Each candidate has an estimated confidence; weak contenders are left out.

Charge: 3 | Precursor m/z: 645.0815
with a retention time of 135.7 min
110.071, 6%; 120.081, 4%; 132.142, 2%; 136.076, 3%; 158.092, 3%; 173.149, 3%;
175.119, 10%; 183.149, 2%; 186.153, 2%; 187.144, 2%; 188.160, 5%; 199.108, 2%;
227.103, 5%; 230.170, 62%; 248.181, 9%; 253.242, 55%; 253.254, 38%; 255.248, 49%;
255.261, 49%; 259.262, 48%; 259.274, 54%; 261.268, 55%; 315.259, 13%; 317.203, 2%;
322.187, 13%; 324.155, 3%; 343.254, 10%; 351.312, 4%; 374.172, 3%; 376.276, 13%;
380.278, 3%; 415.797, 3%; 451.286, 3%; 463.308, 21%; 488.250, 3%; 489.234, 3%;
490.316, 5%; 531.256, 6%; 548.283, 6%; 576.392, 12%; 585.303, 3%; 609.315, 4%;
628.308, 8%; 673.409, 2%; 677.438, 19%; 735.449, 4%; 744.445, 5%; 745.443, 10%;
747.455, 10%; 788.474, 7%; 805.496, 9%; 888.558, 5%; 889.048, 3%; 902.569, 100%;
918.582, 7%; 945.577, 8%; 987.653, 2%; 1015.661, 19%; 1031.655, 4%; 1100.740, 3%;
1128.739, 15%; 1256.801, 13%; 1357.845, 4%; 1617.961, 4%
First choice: (tmt)-SK(tmt)LDILQTLSK(tmt) [confident, 99%]
Modified residues: a TMT 6/10/11-plex tag on the N-terminus, a TMT 6/10/11-plex tag on K2 and a TMT 6/10/11-plex tag on K11; Mass error: -0.1 ppm; Neutral mass: 1932.223 Da; Order taken from the database: K2-D4
Matched peaks: y1 +K(tmt) at 376.276; y2 +S at 463.308; y3 +L at 576.392; y4 +T at 677.438; y5 +Q at 805.496; y6 +L at 918.582; b1 +(tmt)-S at 317.203; b4 +K(tmt)LD at 902.569; b5 +I at 1015.661; b6 +L at 1128.739; b7 +Q at 1256.801; b8 +T at 1357.845; y5-NH3 at 788.474; y6-NH3(2+) at 451.286; a6 at 1100.740; tag ion at 230.170

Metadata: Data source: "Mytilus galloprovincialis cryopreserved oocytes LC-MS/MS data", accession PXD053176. Sample from Mytilus galloprovincialis. The sample: material: oocytes; multiplexed conditions: seawater control, DMSO 1.5 M, ethylene glycol 1.5 M, each cryoprotectant with flash freezing or monitored slow freezing; fraction: 8. Digested with trypsin. Measurements were performed with LTQ Orbitrap Elite as the instrument.